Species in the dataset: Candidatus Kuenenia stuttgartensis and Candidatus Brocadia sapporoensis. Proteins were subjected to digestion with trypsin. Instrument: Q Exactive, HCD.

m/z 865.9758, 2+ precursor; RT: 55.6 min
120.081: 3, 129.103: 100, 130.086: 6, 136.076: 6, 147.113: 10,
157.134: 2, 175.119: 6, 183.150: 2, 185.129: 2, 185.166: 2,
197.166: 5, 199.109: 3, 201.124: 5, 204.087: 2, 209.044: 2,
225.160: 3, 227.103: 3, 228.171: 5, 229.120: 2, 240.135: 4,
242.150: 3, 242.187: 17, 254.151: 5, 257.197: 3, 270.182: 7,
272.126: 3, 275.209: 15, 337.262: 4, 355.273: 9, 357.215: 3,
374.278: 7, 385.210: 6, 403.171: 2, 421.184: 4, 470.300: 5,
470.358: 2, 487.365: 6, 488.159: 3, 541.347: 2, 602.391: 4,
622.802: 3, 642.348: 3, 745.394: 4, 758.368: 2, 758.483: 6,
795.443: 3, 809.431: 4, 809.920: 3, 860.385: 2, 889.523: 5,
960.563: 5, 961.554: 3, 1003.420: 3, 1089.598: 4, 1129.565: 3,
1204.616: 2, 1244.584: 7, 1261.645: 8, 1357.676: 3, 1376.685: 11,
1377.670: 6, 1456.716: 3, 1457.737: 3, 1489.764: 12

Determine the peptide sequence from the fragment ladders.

The precursor m/z of 865.9758 at charge 2+ translates to a neutral mass of 1729.937 Da.

y series (read from the C-terminus; start 19.018, water plus a proton):
y1 147.113: +128.095 = K
y2 275.209: +128.096 = K
y3 374.278: +99.069 = V
y4 487.365: +113.087 = L/I
y5 602.391: +115.026 = D
y ion 758.483: +156.092 = a gap that may be R, or G + V (this step gives no order)
y ion 889.523: +131.040 = M
y ion 960.563: +71.040 = A
y ion 1089.598: +129.035 = E
y ion 1204.616: +115.018 = D
y ion 1261.645: +57.029 = G
y ion 1376.685: +115.040 = D
y ion 1489.764: +113.079 = L/I
From the end of the y ladder to the whole peptide (MH+): 241.18 = a gap that may be K + L/I (this step gives no order)

b-ion ladder, read starting at the N-terminus, from a single proton (1.007):
b2 242.187: +241.180 = a gap that may be K + L/I (this step gives no order)
b3 355.273: +113.086 = L/I
b4 470.300: +115.027 = D
b6 642.348: +172.048 = a gap that may be D + G (this step gives no order)
b ion 1129.565: +487.217 = a stretch that the mass alone does not identify
b ion 1244.584: +115.019 = D
b ion 1357.676: +113.092 = L/I
From the end of the b ladder to the whole peptide (MH+, less water): 355.26 = a stretch that the mass alone does not identify

Sequence with mass gaps: [241.180 Da]LDGDEAM[156.092 Da]DLVKK. L stands for leucine or isoleucine, which have the same mass.

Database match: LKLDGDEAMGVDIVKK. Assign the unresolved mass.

241.180: LK, 241.179 by calculation
156.092: GV, 156.090 by calculation
Whole peptide: calculated 1729.928 Da, measured 1729.937.

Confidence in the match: high, 99%
Interpreted peaks: {"y1-H2O": 129.103, "y1-NH3": 130.086, "y1": 147.113, "int LD-CO": 201.124, "b2-NH3": 225.160, "int VK": 228.171, "int LD": 229.120, "b2": 242.187, "y2-H2O": 257.197, "int GVD": 272.126, "y2": 275.209, "b3-H2O": 337.262, "b3": 355.273, "int KLD": 357.215, "y3": 374.278, "int GVDI": 385.210, "b4": 470.300, "y4": 487.365, "y5": 602.391, "b12 2+": 622.802, "b6": 642.348, "y14 2+": 745.394, "y7": 758.483, "y15 2+": 809.431, "y8": 889.523, "y9": 960.563, "y10": 1089.598, "b11": 1129.565, "y11": 1204.616, "b12": 1244.584, "y12": 1261.645, "b13": 1357.676, "y13": 1376.685, "y14": 1489.764}